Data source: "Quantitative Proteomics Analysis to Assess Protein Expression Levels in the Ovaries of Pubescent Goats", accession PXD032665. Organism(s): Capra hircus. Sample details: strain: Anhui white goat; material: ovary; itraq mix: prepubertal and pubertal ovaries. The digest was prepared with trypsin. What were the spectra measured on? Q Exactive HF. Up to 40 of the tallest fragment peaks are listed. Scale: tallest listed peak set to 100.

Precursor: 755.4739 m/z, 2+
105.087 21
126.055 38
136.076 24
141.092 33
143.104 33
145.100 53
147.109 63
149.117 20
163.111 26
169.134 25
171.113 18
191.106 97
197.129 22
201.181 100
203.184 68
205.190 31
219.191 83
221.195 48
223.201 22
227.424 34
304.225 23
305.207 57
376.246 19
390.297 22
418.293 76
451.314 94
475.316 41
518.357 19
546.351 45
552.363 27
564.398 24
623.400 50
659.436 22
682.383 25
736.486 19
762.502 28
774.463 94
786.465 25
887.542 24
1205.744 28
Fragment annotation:
- 451.31: y1 +K[iTRAQ8plex]
- 552.36: y2 +T
- 623.40: y3 +A
- 736.49: y4 +I
- 418.29: b1 +[iTRAQ8plex]-L
- 475.32: b2 +G
- 546.35: b3 +A
- 659.44: b4 +L
- 774.46: b5 +D
- 887.54: b6 +I
- 390.30: a1
- 518.36: a3
Leading candidate: [iTRAQ8plex]-LGALDIATK[iTRAQ8plex], almost certain
Chemical formula: C54[13C]14H120N16[15N]2O19; Calculated mass: 1508.9388 Da; Matched intensity: 33%; Bond coverage: 8 of 8; Protein: WD repeat-containing protein 43 (WDR43, A0A452DSF8); Location: 442-450; Neutral mass: 1508.933 Da